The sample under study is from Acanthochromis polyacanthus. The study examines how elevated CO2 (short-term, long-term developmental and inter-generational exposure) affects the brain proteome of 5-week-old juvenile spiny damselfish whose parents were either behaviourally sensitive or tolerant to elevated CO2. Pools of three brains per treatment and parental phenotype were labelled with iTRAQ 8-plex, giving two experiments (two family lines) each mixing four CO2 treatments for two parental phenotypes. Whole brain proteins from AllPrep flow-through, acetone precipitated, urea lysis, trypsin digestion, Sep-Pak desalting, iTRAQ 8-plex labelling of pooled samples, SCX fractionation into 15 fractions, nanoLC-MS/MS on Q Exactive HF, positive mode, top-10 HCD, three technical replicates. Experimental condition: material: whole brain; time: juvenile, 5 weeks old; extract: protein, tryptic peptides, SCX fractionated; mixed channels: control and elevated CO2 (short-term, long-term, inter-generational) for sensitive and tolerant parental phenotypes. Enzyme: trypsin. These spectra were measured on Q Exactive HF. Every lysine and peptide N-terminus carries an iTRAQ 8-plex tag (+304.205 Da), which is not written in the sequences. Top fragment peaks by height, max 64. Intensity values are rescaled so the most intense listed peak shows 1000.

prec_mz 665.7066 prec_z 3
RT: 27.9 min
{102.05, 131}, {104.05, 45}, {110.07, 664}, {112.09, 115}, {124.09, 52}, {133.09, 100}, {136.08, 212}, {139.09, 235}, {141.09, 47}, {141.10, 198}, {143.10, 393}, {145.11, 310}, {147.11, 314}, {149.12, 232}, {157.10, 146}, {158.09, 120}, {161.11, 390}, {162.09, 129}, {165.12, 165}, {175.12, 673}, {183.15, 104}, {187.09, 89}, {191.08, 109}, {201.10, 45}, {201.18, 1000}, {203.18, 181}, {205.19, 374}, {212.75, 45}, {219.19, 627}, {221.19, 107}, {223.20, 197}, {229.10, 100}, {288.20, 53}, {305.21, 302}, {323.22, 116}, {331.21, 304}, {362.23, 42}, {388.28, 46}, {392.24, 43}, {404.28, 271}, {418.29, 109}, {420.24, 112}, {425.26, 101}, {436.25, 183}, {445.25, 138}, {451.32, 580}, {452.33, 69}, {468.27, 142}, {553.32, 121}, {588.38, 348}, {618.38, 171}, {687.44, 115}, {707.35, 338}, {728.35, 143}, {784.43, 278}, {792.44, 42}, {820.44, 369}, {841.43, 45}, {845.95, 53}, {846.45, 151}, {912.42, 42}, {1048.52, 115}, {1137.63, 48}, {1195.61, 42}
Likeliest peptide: DGTEIPMFIVHK
ID confidence: probable, 90%
Close rivals: MYELTLRPIEGNVR (unlikely, 5%)
Another sequence also explains some of the peaks.
Mods: only the fixed ones
Intensity explained: 26%
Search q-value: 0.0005
Neutral mass: 1994.098 Da
Ion assignments, taking the likeliest candidate:
451.32 → y1
588.38 → y2
687.44 → y3
420.24 → b1
707.35 → b4
820.44 → b5
1048.52 → b7
1195.61 → b8
392.24 → a1
792.44 → a5
102.05 → imm E
104.05 → imm M
110.07 → imm H
305.21 → cleaved tag